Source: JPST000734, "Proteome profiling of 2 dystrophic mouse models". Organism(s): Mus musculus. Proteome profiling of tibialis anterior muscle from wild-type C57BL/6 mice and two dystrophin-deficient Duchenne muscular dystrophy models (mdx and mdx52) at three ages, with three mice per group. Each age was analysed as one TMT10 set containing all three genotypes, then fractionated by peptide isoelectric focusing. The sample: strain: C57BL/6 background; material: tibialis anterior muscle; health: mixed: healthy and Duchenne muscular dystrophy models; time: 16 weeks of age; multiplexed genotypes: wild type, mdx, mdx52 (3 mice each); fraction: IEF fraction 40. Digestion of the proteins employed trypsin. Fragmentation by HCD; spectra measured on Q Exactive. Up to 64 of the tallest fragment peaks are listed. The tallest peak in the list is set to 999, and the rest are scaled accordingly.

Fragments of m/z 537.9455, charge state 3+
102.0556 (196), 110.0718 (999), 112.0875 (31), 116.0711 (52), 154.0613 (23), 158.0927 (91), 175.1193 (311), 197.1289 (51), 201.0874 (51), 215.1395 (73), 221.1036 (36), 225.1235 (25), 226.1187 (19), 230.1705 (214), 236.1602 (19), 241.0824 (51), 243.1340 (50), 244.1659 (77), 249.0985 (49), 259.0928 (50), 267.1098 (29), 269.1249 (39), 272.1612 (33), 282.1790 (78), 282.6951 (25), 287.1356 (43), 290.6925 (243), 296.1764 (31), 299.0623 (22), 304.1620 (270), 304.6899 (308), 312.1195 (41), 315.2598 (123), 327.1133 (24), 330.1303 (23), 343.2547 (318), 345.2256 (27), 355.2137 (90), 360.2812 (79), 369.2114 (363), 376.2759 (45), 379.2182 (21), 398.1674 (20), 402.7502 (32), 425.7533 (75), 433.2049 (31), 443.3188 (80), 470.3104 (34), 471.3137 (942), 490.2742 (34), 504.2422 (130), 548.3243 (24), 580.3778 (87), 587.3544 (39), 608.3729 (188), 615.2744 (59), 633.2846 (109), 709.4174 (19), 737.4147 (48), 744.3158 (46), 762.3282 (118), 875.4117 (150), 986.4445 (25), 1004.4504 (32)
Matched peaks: y1+ +R (175.1193), y2+ +E (304.1620), y3+ +E (433.2049), y4+ +A (504.2422), y5+ +E (633.2846), y6+ +E (762.3282), y7+ +L (875.4117), y8+ +E (1004.4504), b1+ +(+229.16)-I (343.2547), b2+ +Q (471.3137), b3+ +H (608.3729), b3++ (304.6899), b4+ +E (737.4147), b4++ (369.2114), b5++ +L (425.7533), b6++ +E (490.2742), y1-NH3+ (158.0927), y2-NH3+ (287.1356), y5-H2O+ (615.2744), y6-H2O+ (744.3158), y8-H2O+ (986.4445), b3-NH3++ (296.1764), a1+ (315.2598), a2+ (443.3188), a3+ (580.3778), a4+ (709.4174), internal EA (201.0874), internal EL-CO (215.1395), internal EL-H2O (225.1235), internal EE-H2O (241.0824), internal EL (243.1340), internal HE-H2O (249.0985), internal EE (259.0928), internal HE (267.1098), internal EEA-H2O (312.1195), internal EEA (330.1303), imm. E (102.0556), imm. H (110.0718), imm. R-NH3 (112.0875), intact tag (230.1705)
Leading candidate: (+229.16)-IQHELEEAEER (low); else (+229.16)-LQHELEEAEER (low)
Measured neutral mass: 1610.815 Da